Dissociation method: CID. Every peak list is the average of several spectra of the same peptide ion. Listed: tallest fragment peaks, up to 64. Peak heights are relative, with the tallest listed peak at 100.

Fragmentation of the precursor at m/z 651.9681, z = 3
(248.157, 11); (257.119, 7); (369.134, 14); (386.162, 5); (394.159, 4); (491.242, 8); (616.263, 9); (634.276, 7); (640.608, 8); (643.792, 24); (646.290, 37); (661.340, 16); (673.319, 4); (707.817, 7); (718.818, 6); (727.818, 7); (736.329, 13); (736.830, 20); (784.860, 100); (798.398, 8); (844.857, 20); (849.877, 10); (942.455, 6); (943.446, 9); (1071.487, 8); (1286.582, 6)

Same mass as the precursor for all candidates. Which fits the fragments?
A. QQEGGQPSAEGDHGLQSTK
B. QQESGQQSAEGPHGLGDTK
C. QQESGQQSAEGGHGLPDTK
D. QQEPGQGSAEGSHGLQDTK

Choice D (QQEPGQGSAEGSHGLQDTK). Matched b and y ions by option: 6 for A, 4 for B, 4 for C and 13 for D.

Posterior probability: 99%
Fragment matches: y2 at 248.157, y4 at 491.242, y6 at 661.340, y7 at 798.398, y9 at 942.455, y10 at 1071.487, y13 at 1286.582, y13++ at 643.792, y14++ at 707.817, y15++ at 736.329, y16++ at 784.860, b2 at 257.119, b3 at 386.162, y15-NH3++ at 727.818, b3-NH3 at 369.134, b17-H2O++ at 844.857, precursor-NH3+++ at 646.290, y15++ isotope at 736.830